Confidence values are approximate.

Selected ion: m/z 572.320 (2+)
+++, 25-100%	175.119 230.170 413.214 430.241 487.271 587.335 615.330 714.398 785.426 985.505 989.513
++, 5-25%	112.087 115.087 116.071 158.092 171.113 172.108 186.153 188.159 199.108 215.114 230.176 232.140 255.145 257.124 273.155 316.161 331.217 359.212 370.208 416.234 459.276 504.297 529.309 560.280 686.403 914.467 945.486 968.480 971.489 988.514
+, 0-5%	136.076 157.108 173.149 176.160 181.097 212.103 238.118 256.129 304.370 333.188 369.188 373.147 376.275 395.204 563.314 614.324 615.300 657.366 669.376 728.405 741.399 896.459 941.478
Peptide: (+229.16)-EGAQVPTGR, 0.99
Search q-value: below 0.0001
Protein: Mediator of DNA damage checkpoint protein 1 (MDC1, Q14676)
Residues: 664-672
Species: Homo sapiens
Neutral mass: 1142.625 Da
Fragment annotation:
- y(1), 175.119
- y(2), 232.140
- y(3), 333.188
- y(4), 430.241
- y(5), 529.309
- y(6), 657.366
- y(7), 728.405
- y(8), 785.426
- b(1), 359.212
- b(2), 416.234
- b(3), 487.271
- b(4), 615.330
- b(5), 714.398
- y(1)-H2O, 157.108
- y(1)-NH3, 158.092
- y(2)-NH3, 215.114
- y(3)-NH3, 316.161
- y(4)-NH3, 413.214
- a(1), 331.217
- a(3), 459.276
- a(4), 587.335
- a(5), 686.403
- precursor-H2O 2+, 563.314
- int(PT-CO), 171.113
- int(PT-H2O), 181.097
- int(PT), 199.108
- int(PTG-H2O), 238.118
- int(PTG), 256.129
- int(GAQ), 257.124
- immonium R-NH3, 112.087
- tag ion, 230.170

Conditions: The sample analysed here came from Homo sapiens. Experimental condition: run type: fraction series; material: cells; fraction: 2. The enzyme used for digestion was trypsin. Fragmentation by HCD; spectra measured on Q Exactive HF.